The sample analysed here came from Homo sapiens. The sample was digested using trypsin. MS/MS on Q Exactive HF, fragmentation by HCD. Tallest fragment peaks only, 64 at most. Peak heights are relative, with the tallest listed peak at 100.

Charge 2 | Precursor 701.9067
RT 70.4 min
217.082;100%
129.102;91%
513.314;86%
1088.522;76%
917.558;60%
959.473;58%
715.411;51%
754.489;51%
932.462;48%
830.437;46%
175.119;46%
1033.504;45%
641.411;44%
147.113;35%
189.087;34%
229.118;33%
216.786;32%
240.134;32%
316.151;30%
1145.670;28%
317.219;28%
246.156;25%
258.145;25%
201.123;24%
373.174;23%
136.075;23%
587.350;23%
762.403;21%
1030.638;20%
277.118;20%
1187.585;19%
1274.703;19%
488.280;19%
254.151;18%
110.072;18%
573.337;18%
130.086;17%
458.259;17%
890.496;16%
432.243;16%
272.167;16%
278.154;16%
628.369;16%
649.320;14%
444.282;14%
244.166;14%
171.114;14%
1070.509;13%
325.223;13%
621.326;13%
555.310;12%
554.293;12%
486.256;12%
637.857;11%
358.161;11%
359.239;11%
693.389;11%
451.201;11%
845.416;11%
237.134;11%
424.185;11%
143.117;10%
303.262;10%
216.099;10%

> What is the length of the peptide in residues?
Number of residues: 11.

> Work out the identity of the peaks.
y1+ +R = 175.119, y4+ +PIQ = 513.314, y5+ +K = 641.411, y6+ +L = 754.489, y7+ +Y = 917.558, y8+ +L = 1030.638, y9+ +D = 1145.670, y9++ = 573.337, y10+ +E = 1274.703, y10++ = 637.857, b2+ +KE = 258.145, b3+ +D = 373.174, b4+ +L = 486.256, b5+ +Y = 649.320, b6+ +L = 762.403, b7+ +K = 890.496, b2-H2O+ = 240.134, a4+ = 458.259, a5+ = 621.326, precursor-NH3++ = 693.389, int(EDL) = 358.161, immonium Y = 136.075

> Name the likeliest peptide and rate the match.
KEDLYLKPIQR
Reliability: 0.99